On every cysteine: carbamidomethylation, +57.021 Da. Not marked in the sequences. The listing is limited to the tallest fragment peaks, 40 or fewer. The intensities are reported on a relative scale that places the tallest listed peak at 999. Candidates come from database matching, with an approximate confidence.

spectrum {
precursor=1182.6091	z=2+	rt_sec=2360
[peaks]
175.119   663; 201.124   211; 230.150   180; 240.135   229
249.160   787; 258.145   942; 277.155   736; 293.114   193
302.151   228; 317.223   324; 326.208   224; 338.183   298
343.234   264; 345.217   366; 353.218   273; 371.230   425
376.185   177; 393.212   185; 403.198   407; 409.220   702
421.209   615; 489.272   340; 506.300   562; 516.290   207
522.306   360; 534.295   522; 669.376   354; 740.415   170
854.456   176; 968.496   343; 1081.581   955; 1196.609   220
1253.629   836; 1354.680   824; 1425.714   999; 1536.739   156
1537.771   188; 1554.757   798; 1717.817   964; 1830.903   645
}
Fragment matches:
ion	m/z
y1 +R	175.119
y2 +Y	338.183
y3 +A	409.220
y4 +I	522.306
y5 +F	669.376
y6 +A	740.415
y7 +N	854.456
y8 +N	968.496
y9 +L	1081.581
y10 +D	1196.609
y11 +G	1253.629
y12 +T	1354.680
y13 +A	1425.714
y14 +E	1554.757
y15 +Y	1717.817
y16 +L	1830.903
b2 +YL	277.155
b4 +SG	421.209
b5 +I	534.295
y14-H2O	1536.739
b4-H2O	403.198
a2	249.160
a4	393.212
a5	506.300
int(LS)	201.124
int(LSG-H2O)	240.135
int(LSG)	258.145
int(YE)	293.114
int(LSGI)	371.230
Ranking:
1. YLSGILYEATGDLNNAFIAYR 90%
Modified residues: none; Molecular formula: C109H162N26O33; Calculated monoisotopic mass: 2363.1798 Da; Precursor error: +10.1 ppm; Cleavages seen: 18 of 20; Taxon: Nitrospira moscoviensis; Neutral mass: 2363.204 Da; Order taken from the database: Y1-L2, S3-G4

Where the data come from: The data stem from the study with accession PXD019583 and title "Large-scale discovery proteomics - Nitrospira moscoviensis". The sample was prepared from Nitrospira moscoviensis. The sample: strain: M-1; genome: NZ_CP011801.1; material: cells; medium: NOB mineral salts medium with nitrite; setting: membrane bioreactor, steady state; extract: membrane protein fraction (DDM solubilised). Proteins were digested with trypsin. Measured on Q Exactive.